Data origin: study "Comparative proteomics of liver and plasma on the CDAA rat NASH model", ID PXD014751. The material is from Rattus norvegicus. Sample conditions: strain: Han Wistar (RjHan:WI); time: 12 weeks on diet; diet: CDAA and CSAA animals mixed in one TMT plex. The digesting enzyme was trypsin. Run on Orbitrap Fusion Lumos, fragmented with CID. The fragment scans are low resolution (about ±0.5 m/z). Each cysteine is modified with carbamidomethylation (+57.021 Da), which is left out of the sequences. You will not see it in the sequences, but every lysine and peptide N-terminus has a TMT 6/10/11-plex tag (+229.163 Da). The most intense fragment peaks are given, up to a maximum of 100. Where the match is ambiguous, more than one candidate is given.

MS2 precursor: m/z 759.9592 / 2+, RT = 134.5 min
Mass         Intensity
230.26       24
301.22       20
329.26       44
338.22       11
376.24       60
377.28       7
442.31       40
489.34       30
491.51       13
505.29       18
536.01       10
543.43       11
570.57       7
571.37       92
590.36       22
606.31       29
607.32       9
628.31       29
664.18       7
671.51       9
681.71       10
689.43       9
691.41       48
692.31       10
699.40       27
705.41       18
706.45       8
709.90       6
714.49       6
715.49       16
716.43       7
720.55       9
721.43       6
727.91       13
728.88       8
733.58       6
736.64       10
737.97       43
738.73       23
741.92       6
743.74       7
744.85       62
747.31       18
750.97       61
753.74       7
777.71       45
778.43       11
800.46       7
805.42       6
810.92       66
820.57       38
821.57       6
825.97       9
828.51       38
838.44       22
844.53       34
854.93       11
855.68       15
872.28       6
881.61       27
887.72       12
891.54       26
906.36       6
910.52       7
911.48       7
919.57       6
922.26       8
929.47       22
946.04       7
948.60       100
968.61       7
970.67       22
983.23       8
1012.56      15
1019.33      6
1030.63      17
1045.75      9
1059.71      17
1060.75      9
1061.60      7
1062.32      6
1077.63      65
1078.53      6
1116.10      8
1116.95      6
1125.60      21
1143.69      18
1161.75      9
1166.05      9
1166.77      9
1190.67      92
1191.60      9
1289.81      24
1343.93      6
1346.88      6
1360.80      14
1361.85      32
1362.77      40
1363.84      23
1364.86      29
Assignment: VLEGAETTLK
How sure: 99%
Calculated monoisotopic mass: 1517.9071 Da; Share of listed intensity explained: 49%; Bond coverage: 9 of 9; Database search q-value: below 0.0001
What each peak is:
301.22  a_1
329.26  b_1
376.24  y_1
377.28  y_1 isotope
442.31  b_2
489.34  y_2
543.43  a_3
571.37  b_3
590.36  y_3
628.31  b_4
691.41  y_4
692.31  y_4 isotope
699.40  b_5
750.97  parent-H2O^2
800.46  a_6
820.57  y_5
821.57  y_5 isotope
828.51  b_6
891.54  y_6
911.48  b_7-H2O
929.47  b_7
948.60  y_7
1012.56  b_8-H2O
1030.63  b_8
1077.63  y_8
1078.53  y_8 isotope
1125.60  b_9-H2O
1143.69  b_9
1190.67  y_9
1191.60  y_9 isotope